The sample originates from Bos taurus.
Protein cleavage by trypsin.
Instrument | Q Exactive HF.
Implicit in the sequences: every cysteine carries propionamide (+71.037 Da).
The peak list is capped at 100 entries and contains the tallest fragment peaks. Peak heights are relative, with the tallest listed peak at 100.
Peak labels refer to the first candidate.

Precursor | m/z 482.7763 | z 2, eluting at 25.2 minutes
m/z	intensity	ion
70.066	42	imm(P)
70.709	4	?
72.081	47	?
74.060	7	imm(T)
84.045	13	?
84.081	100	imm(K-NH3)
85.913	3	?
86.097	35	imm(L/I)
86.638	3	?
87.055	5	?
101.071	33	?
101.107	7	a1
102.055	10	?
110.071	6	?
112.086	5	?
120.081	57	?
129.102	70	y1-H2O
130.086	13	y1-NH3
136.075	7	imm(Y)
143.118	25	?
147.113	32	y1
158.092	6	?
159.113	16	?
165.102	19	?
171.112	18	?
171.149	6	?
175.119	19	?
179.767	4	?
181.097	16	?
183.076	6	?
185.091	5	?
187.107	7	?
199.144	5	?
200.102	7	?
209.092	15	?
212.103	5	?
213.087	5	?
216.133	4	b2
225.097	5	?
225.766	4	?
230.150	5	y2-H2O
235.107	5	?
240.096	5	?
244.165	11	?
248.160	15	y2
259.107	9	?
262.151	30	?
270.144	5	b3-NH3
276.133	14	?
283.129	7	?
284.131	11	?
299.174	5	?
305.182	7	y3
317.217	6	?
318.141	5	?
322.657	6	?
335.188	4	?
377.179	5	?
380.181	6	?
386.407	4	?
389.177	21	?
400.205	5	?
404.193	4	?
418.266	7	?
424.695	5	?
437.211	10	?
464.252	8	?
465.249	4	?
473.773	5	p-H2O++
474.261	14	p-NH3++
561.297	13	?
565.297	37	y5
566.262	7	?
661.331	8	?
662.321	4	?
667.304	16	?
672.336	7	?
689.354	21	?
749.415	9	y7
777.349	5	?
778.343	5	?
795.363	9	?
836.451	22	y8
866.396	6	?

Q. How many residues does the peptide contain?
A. The peptide is 9 residues long.

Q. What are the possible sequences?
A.
- KSAIPYGTK (prob. 99%)
Another precursor seems to contribute: VAQTEFDR [z=2] - b2 (171.112), y1 (175.119), y3 (437.211), y5 (667.304), y6 (795.363), y7 (866.396)